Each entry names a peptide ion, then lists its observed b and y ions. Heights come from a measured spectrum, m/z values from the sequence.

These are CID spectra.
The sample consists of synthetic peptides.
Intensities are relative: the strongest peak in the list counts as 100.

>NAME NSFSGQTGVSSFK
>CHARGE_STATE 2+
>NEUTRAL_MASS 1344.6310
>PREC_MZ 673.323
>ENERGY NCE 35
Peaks
294.181,6 y2|349.151,33 b3|
381.213,13 y3|427.224,4 y8^2|
436.183,12 b4|468.245,52 y4|
567.314,8 y5|572.785,50 y11^2|
616.301,13 y12^2|621.263,12 b6|
624.335,31 y6|722.310,8 b7|
725.383,40 y7|779.332,4 b8|
853.441,13 y8|878.400,15 b9|
910.463,46 y9|965.432,6 b10|
997.495,100 y10|1144.563,33 y11|
1199.533,8 b12

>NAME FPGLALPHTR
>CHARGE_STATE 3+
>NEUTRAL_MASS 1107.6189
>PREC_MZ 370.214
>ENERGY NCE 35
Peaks
245.128,15 b2|255.643,19 y4^2|
276.167,4 y2|312.185,4 y5^2|
347.703,9 y6^2|404.245,4 y7^2|
413.226,4 y3|415.234,2 b4|
417.237,2 b8^2|432.756,100 y8^2|
481.283,98 y9^2|486.271,6 b5|
510.278,40 y4|599.355,4 b6|
623.362,4 y5|694.399,4 y6

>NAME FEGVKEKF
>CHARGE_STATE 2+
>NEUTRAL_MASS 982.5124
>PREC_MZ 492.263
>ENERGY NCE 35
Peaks
166.086,10 y1|277.118,46 b2|
294.181,6 y2|334.140,9 b3|
354.208,17 y6^2|409.724,18 b7^2|
418.729,33 y7^2|423.224,4 y3|
433.208,6 b4|551.319,19 y4|
561.303,3 b5|650.387,4 y5|
690.346,12 b6|707.409,100 y6|
818.441,22 b7|836.451,12 y7

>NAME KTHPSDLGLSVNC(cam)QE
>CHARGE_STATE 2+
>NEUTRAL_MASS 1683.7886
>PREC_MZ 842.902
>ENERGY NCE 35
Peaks
276.119,3 y2|367.209,9 b3|
390.206,1 b7^2|418.717,3 b8^2|
436.150,7 y3|464.262,2 b4|
475.259,2 b9^2|518.775,4 b10^2|
550.193,12 y4|551.294,5 b5|
568.309,3 b11^2|625.330,4 b12^2|
649.261,23 y5|666.321,19 b6|
705.346,48 b13^2|728.330,3 y13^2|
736.293,29 y6|769.375,100 b14^2|
778.854,41 y14^2|779.405,26 b7|
836.426,2 b8|849.377,8 y7|
906.399,21 y8|949.510,38 b9|
1019.483,21 y9|1036.542,32 b10|
1134.510,24 y10|1135.611,30 b11|
1221.542,12 y11|1249.654,14 b12|
1318.594,28 y12|1409.684,8 b13|
1455.653,4 y13|1537.743,1 b14|
1556.701,3 y14

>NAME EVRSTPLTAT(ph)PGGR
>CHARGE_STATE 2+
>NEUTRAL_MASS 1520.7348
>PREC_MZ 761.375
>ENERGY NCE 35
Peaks
232.140,2 y2|370.160,1 y7^2|
385.219,3 b3|386.215,100 y4|
392.222,1 b7^2|426.702,2 y8^2|
442.745,2 b8^2|472.251,2 b4|
525.753,1 y10^2|567.229,4 y5|
568.771,1 b10^2|569.269,2 y11^2|
573.299,18 b5|617.297,3 b11^2|
638.266,4 y6|645.808,4 b12^2|
647.319,6 y12^2|670.352,2 b6|
674.319,1 b13^2|696.853,46 y13^2|
739.313,25 y7|783.436,3 b7|
852.398,2 y8|884.484,3 b8|
949.450,5 y9|955.521,3 b9|
1136.535,3 b10|1137.530,4 y11|
1293.631,1 y12|1347.630,1 b13

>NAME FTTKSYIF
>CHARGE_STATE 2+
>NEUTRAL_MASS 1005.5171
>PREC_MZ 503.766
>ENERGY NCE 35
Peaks
166.086,39 y1|249.123,15 b2|
279.170,7 y2|364.684,5 b6^2|
379.708,1 y6^2|421.226,18 b7^2|
430.232,7 y7^2|442.234,2 y3|
478.266,3 b4|529.266,1 y4|
565.298,2 b5|657.361,3 y5|
728.361,18 b6|758.408,38 y6|
841.445,100 b7|859.456,3 y7